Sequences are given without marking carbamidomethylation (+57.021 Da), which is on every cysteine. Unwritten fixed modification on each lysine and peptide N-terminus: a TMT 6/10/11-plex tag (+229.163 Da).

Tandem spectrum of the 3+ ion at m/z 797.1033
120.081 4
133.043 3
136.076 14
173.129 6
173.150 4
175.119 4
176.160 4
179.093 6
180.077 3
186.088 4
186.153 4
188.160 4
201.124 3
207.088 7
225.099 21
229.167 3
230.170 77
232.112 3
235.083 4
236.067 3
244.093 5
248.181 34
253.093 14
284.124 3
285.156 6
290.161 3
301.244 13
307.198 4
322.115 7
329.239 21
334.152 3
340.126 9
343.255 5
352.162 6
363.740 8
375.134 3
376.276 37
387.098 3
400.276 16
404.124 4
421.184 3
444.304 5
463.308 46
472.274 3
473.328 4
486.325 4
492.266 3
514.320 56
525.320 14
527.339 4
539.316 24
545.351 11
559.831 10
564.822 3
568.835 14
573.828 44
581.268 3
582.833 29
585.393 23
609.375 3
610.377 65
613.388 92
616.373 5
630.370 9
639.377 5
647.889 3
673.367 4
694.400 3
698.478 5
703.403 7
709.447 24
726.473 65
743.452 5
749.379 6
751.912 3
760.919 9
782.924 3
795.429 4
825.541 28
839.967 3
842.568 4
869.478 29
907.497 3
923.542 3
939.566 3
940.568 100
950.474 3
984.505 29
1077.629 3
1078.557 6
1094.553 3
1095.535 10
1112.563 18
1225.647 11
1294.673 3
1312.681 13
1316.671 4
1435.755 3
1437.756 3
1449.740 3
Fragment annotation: 120.081 immonium F, 133.043 immonium C(cam), 173.129 int(SL-CO), 186.088 int(AN), 201.124 int(SL), 207.088 int(HS-H2O), 225.099 int(HS), 230.170 intact tag, 244.093 int(QD), 253.093 int(DH), 285.156 int(ANV), 301.244 a1, 322.115 int(DHS-H2O), 329.239 b1, 340.126 int(DHS), 352.162 int(VDH), 375.134 int(DCV), 376.276 y1, 400.276 b2, 404.124 int(QDC), 463.308 y2, 486.325 a3, 514.320 b3, 539.316 b8^2, 573.828 b9-H2O^2, 582.833 b9^2, 585.393 a4, 610.377 y3, 613.388 b4, 630.370 b10-H2O^2, 639.377 b10^2, 694.400 b11-H2O^2, 698.478 a5, 703.403 b11^2, 709.447 y4, 726.473 b5, 751.912 b12-H2O^2, 760.919 b12^2, 825.541 b6, 869.478 y5, 923.542 b7-NH3, 940.568 b7, 984.505 y6, 1077.629 b8, 1094.553 y7-H2O, 1095.535 y7-NH3, 1112.563 y7, 1225.647 y8, 1294.673 y9-H2O, 1312.681 y9, 1449.740 y10
Best candidate: VANVIVDHSLQDCVFSK [very high, 99%]
Modifications: only the fixed ones | Molecular formula: C100[13C]8H175N25[15N]2O31S | Calculated mass: 2388.2877 Da | Precursor mass error: +0.2 ppm | Matched intensity: 80% | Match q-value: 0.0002 | Protein match: MIF4G domain-containing protein (MIF4GD, A9UHW6) | Order not shown by the fragments: none

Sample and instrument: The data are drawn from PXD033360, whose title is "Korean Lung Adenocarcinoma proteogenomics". Organism(s): Homo sapiens. Recorded for this sample: material: lung tissue; clinical group: never-smoker lung adenocarcinoma without EGFR or ALK alteration; extract: tryptic peptides, high-pH reversed-phase fraction, global proteome; fraction: 4. Proteolysis: trypsin. The mass spectrometer used was Q Exactive, with HCD as the fragmentation method.